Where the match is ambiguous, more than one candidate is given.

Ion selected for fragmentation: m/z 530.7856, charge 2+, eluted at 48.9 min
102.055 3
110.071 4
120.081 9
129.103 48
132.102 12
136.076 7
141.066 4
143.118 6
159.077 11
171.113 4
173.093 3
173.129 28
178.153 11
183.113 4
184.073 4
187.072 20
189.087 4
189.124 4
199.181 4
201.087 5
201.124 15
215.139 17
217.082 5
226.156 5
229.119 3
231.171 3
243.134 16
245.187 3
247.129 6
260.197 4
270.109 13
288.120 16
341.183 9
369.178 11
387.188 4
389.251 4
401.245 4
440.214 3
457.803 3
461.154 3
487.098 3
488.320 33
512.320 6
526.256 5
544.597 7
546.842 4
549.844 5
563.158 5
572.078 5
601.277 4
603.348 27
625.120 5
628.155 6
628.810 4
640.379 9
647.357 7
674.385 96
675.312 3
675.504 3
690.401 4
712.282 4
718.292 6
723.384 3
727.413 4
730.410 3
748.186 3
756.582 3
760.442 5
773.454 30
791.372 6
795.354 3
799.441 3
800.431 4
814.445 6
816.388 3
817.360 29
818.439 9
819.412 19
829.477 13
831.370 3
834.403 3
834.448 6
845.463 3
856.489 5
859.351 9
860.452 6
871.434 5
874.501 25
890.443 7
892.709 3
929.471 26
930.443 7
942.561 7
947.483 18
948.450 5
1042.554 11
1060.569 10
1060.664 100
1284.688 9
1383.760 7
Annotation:
132.102: y1 +L
389.251: y3 +RT
488.320: y4 +V
603.348: y5 +D
674.385: y6 +A
773.454: y7 +V
874.501: y8 +T
187.072: b2 +GE
288.120: b3 +T
387.188: b4 +V
929.471: b9
215.139: y2-H2O
856.489: y8-H2O
270.109: b3-H2O
369.178: b4-H2O
440.214: b5-H2O
159.077: a2
1060.569: precursor
102.055: imm E
Best hit: GETVADVRTL [very high, 99%]
Modified residues: none
Precursor mass error: +0.6 ppm
Species: Homo sapiens

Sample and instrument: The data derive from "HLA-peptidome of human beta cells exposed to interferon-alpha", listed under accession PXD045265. Species of origin: Homo sapiens. Note that the peptides were measured with no protease digestion. Spectra from Q Exactive HF.